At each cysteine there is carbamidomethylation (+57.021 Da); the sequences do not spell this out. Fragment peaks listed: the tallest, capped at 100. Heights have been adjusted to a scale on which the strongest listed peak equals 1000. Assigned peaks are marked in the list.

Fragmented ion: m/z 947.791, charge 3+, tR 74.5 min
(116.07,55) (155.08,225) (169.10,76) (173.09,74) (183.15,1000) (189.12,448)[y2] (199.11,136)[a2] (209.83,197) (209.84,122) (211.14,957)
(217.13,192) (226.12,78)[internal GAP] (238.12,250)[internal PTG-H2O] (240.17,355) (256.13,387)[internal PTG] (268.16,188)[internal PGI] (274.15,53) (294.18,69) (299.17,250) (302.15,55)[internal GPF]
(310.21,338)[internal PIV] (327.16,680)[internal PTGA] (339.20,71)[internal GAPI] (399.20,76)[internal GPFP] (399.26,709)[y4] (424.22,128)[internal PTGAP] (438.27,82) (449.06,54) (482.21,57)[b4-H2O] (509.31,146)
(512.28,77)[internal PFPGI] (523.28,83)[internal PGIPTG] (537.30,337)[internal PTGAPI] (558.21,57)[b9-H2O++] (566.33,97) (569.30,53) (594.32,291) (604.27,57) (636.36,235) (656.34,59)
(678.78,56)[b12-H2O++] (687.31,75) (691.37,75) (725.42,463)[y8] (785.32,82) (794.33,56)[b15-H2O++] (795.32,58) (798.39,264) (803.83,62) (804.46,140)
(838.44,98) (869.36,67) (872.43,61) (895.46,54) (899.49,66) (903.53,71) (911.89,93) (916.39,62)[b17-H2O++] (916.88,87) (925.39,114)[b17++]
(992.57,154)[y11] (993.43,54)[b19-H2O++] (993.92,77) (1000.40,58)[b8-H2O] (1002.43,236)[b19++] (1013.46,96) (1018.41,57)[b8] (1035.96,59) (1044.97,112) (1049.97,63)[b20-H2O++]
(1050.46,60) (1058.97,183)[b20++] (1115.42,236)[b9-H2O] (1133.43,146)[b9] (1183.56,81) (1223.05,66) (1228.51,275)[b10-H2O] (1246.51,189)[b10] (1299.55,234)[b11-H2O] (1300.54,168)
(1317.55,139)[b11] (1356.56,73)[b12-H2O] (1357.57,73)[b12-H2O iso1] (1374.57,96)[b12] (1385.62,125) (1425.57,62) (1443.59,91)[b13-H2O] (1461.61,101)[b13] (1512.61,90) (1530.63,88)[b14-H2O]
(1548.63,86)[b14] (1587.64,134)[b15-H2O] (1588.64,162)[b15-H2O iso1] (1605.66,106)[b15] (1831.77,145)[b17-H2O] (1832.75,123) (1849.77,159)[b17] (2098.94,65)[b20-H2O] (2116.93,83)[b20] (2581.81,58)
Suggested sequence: EPICFSHM(ox)DIAGSSGPFPGIPTGAPIVA
ID confidence: 0.55
Close rivals: EPICFSH(ox)MDIAGSSGPFPGIPTGAPIVA [0.25]; EP(ox)ICFSHMDIAGSSGPFPGIPTGAPIVA [0.10]

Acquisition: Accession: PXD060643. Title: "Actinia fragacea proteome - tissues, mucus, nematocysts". Sampled organism(s): Actinia fragacea. Recorded for this sample: extract: SDT buffer protein extract, trypsin digest. Proteolytic enzyme: trypsin. The measurements were made on Q Exactive HF.